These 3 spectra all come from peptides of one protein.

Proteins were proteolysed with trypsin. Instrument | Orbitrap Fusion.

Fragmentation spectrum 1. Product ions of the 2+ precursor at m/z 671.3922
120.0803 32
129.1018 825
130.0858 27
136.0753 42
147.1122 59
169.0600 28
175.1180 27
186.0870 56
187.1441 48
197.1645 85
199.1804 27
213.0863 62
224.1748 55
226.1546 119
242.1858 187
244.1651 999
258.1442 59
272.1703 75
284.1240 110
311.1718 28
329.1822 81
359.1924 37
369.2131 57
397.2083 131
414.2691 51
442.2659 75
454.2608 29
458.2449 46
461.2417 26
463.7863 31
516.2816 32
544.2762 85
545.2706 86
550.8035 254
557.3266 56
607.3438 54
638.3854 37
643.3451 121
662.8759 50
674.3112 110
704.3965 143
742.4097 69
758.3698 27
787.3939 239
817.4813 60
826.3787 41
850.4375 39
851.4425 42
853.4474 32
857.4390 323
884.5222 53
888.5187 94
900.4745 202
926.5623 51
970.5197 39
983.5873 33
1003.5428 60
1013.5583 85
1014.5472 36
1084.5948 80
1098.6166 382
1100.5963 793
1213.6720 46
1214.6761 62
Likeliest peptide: KLPDAIFVVDPK
Match confidence: 99%
Alternatives: n/a
What each peak is: y1 +K 147.1122 | y2 +P 244.1651 | y3 +D 359.1924 | y5 +VV 557.3266 | y6 +F 704.3965 | y7 +I 817.4813 | y8 +A 888.5187 | y9 +D 1003.5428 | y10 +P 1100.5963 | y10++ 550.8035 | y11 +L 1213.6720 | y11++ 607.3438 | b2 +KL 242.1858 | b4 +PD 454.2608 | b6 +AI 638.3854 | b8 +FV 884.5222 | b9 +V 983.5873 | b10 +D 1098.6166 | y1-H2O 129.1018 | y1-NH3 130.0858 | y2-H2O 226.1546 | b2-H2O 224.1748 | precursor-NH3++ 662.8759 | PD internal 213.0863 | PDA internal 284.1240 | LPDA internal 397.2083 | FVVD internal 461.2417 | PDAIF internal 544.2762 | PDAIFV internal 643.3451 | imm(F) 120.0803 | y11 iso1 1214.6761

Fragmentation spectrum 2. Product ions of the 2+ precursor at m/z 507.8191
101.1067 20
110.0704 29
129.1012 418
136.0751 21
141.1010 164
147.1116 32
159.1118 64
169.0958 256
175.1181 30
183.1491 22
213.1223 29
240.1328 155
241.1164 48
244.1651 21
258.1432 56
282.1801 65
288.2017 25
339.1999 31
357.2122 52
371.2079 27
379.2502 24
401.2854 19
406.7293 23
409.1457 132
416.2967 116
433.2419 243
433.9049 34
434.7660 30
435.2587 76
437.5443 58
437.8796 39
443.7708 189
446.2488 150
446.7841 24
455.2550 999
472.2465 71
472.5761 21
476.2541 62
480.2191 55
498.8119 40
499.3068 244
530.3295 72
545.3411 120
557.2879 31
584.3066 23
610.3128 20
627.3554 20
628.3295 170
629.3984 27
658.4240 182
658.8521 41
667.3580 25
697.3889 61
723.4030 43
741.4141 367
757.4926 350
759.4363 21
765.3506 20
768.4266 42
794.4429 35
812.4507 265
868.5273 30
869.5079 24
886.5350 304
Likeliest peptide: KEVIELRK
Match confidence: 99%
Alternatives: n/a
What each peak is: y1 +K 147.1116 | y3 +LR 416.2967 | y4 +E 545.3411 | y5 +I 658.4240 | y6 +V 757.4926 | y6++ 379.2502 | y7 +E 886.5350 | y7++ 443.7708 | b2 +KE 258.1432 | b3 +V 357.2122 | b7 868.5273 | b7++ 434.7660 | y1-H2O 129.1012 | y7-NH3 869.5079 | y7-NH3++ 435.2587 | b2-H2O 240.1328 | b2-NH3 241.1164 | b3-H2O 339.1999 | a1 101.1067 | precursor-H2O++ 498.8119 | precursor-NH3++ 499.3068

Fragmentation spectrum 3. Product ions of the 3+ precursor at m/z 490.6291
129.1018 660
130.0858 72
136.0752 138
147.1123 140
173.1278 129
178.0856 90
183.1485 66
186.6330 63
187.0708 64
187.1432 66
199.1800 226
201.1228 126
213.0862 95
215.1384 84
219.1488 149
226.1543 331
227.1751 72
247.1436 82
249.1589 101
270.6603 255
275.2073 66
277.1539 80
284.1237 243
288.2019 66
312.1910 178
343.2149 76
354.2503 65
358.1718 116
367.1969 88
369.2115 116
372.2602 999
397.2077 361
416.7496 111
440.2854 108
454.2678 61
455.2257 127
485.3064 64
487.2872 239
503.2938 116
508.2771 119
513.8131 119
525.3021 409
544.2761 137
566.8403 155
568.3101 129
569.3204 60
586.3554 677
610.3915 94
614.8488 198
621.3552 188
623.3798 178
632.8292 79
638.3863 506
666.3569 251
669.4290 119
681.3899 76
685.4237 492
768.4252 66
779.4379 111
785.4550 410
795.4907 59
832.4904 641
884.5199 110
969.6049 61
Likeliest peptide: KLPDAIFVVDPKK
Match confidence: 99%
Alternatives: n/a
What each peak is: y1 +K 147.1123 | y2 +K 275.2073 | y3 +P 372.2602 | y3++ 186.6330 | y4 +D 487.2872 | y5 +V 586.3554 | y6 +V 685.4237 | y6++ 343.2149 | y7 +F 832.4904 | y7++ 416.7496 | y11++ 614.8488 | b4 454.2678 | b5 +A 525.3021 | b6 +I 638.3863 | b7 +F 785.4550 | b8 +V 884.5199 | y1-H2O 129.1018 | y1-NH3 130.0858 | y3-H2O 354.2503 | b5-NH3 508.2771 | b6-NH3 621.3552 | b7-NH3 768.4252 | a6 610.3915 | DA internal 187.0708 | PD internal 213.0862 | FV-CO internal 219.1488 | PK internal 226.1543 | FV internal 247.1436 | PDA internal 284.1237 | LPDA internal 397.2077 | PDAIF internal 544.2761

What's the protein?
Small ribosomal subunit protein uS2 (rpsB, A0ABV1DGT5, Enterocloster hominis).

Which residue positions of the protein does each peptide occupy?
KEVIELRK (116-123), KLPDAIFVVDPK (140-151), KLPDAIFVVDPKK (140-152).

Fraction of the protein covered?
Covered residues: 21/232 (9%).